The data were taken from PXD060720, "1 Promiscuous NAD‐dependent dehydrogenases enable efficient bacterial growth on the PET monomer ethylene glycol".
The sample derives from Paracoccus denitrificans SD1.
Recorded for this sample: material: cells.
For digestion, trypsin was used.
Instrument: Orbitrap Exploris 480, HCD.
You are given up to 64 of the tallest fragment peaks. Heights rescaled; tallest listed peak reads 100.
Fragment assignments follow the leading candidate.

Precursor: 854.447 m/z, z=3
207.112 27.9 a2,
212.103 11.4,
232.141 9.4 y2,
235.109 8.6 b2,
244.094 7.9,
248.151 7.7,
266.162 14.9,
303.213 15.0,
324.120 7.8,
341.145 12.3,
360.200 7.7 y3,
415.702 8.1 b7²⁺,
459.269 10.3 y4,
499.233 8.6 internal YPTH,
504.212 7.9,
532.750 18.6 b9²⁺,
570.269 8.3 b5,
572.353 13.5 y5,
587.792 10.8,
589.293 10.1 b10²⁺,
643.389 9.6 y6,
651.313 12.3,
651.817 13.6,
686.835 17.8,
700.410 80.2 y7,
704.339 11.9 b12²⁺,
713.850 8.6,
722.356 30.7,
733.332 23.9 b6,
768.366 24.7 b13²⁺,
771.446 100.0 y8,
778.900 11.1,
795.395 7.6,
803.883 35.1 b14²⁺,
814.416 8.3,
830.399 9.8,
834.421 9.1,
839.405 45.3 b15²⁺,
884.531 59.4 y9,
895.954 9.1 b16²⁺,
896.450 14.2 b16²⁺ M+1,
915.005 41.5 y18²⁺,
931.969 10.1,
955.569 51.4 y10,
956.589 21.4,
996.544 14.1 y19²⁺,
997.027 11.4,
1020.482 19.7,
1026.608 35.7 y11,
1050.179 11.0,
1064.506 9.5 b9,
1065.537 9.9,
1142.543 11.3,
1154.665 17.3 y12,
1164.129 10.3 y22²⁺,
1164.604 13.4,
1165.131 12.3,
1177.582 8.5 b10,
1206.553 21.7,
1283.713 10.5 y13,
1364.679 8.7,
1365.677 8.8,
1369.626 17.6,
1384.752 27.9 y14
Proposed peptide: AYPTHYPPHITEQAAIAGALVQGR, 99%
Modified residues: none
Share of listed intensity explained: 66%
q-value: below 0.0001
Source protein: DNA gyrase subunit B (gyrB, A1AZ36)
Position in protein: 610-633
Taxon: Paracoccus denitrificans